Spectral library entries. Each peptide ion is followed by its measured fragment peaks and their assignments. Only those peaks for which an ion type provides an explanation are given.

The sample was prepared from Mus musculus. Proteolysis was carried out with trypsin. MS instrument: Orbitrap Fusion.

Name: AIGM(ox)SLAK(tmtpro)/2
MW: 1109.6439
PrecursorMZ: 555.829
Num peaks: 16
157.134 30 a2
185.129 13 b2
205.065 23 internal GM(ox)
242.150 26 b3
274.086 18 internal GM(ox)S-H2O
292.097 14 internal GM(ox)S
305.215 5 whole tag
389.187 4 b4
451.321 54 y1
458.208 4 b5-H2O
522.359 100 y2
635.443 29 y3
704.463 4 y4-H2O
722.475 35 y4
805.513 4 y5-CH4SO
862.535 8 y6-CH4SO
Match confidence: 0.99

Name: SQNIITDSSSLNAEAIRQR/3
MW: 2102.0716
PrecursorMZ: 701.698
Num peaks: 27
175.119 21 y1
199.072 18 b2-NH3
200.140 48 internal NI-CO
216.098 100 b2
228.135 16 internal NI
303.179 13 y2
313.115 24 b3-NH3
330.142 38 b3
415.232 16 a4
442.252 9 y3-NH3
443.226 16 b4
622.840 13 y11++
626.375 10 y5-NH3
666.357 90 y12++
723.870 13 y13++
724.373 16 y13++ isotope
755.419 12 y6-NH3
774.394 37 y14++
826.455 18 y7-NH3
830.937 72 y15++
940.498 24 y8-NH3
944.501 21 y17++
957.522 10 y8
1053.581 9 y9-NH3
1140.612 17 y10-NH3
1314.679 8 y12-NH3
1429.712 13 y13-NH3
Match confidence: 0.99